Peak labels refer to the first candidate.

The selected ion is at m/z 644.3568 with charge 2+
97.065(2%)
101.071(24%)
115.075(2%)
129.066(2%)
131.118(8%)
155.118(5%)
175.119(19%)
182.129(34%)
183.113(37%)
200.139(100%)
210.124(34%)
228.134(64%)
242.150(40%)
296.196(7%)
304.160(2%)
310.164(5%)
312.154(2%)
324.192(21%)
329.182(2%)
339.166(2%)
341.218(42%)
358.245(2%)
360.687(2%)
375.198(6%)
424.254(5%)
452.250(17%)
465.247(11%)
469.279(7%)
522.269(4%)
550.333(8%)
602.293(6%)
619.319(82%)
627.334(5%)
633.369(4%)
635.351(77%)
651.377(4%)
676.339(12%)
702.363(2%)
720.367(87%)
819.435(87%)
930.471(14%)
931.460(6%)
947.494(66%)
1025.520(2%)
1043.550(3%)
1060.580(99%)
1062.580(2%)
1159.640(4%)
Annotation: {"a1": 101.071, "y1": 175.119, "a2": 200.139, "b2-H2O": 210.124, "b2": 228.134, "int(LQ)": 242.150, "y2": 304.160, "y5(2+)": 310.164, "b3-NH3": 324.192, "int(QVT)": 329.182, "b3": 341.218, "y6(2+)": 360.687, "y3": 375.198, "b4-NH3": 452.250, "y8-H2O(2+)": 465.247, "b4": 469.279, "y4": 522.269, "b5-H2O": 550.333, "y5-NH3": 602.293, "y5": 619.319, "precursor-H2O(2+)": 635.351, "b6-H2O": 651.377, "y6-H2O": 702.363, "y6": 720.367, "y7": 819.435, "y8-NH3": 930.471, "y8": 947.494, "y9-NH3": 1043.550, "y9": 1060.580, "y10": 1159.640}
Proposed peptide: QVLQVTPFAER - firm
Monoisotopic mass: 1286.6983 Da
Backbone bonds with an ion: 10 of 10
Precursor neutral mass: 1286.699 Da

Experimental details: Sample: Xenopus laevis. The peptides come from proteins digested with trypsin. What were the spectra measured on? Q Exactive.